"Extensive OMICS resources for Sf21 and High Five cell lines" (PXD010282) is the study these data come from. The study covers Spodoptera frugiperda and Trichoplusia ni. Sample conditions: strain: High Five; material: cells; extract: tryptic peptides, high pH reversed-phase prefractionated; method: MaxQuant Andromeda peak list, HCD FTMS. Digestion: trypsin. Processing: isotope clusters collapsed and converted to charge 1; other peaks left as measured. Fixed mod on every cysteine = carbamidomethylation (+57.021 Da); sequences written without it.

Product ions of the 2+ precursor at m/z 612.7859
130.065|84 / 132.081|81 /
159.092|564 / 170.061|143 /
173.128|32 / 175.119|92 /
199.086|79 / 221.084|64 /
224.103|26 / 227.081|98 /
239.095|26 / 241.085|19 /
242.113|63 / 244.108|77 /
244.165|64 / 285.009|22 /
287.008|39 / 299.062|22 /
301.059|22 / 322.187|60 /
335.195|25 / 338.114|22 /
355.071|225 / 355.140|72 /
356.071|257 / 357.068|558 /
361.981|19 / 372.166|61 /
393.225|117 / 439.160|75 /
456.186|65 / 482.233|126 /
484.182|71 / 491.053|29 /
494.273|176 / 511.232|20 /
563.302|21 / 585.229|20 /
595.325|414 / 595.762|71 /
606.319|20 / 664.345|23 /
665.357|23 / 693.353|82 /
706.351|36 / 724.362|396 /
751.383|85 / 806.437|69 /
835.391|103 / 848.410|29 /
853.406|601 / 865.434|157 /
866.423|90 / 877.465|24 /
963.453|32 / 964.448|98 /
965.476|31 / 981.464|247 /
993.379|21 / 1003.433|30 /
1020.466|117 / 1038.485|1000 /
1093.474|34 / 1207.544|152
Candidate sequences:
1) WGQEETTAFR [99%]
Modifications: none
Molecular formula: C54H77N15O18
Bonds covered: 9 of 9
Protein: Galectin (LOC113497654, A0A7E5VYC8)
Species: Trichoplusia ni
Neutral mass: 1223.557 Da
Residues the ladder does not order: none
Interpreted peaks:
159.092	imm(W)
175.119	y1
244.108	b2
322.187	y2
355.140	b3-NH3
372.166	b3
393.225	y3
482.233	y8-H2O++
484.182	b4-NH3
494.273	y4
511.232	y9-NH3++
595.325	y5
706.351	y6-H2O
724.362	y6
835.391	y7-H2O
853.406	y7
963.453	y8-H2O
981.464	y8
1020.466	y9-H2O
1038.485	y9